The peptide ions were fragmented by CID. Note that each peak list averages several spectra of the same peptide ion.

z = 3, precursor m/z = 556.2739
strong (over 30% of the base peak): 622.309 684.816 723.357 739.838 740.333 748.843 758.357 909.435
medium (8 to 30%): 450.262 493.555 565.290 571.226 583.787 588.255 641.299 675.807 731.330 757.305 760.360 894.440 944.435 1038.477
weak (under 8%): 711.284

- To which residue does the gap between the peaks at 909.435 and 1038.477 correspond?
  The match is glutamate (E): gap 129.042, residue mass 129.043.

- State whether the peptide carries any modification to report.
  Modifications to report: none.

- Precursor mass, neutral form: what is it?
  1665.800 Da, which is the difference m/z − 1.00728 multiplied by 3.

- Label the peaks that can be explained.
  y4 at 450.262 | y5 +D at 565.290 | y6 +G at 622.309 | y7 +T at 723.357 | y8 +W at 909.435 | y9 +E at 1038.477 | y10^2 +K at 583.787 | y11^2 +D at 641.299 | y12^2 +S at 684.816 | y13^2 +Q at 748.843 | b7 at 758.357 | b8 +W at 944.435 | y12-H2O^2 at 675.807 | y13-H2O^2 at 739.838

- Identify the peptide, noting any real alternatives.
  GLQSDKEWTGDGFVK (0.99)

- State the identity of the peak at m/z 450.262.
  The peak at m/z 450.262 is y4: the last 4 residues (GFVK), charge 1+.

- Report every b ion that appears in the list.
  b7 and b8.

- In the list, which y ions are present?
  y4, y5, y6, y7, y8, y9, y10, y11, y12 and y13.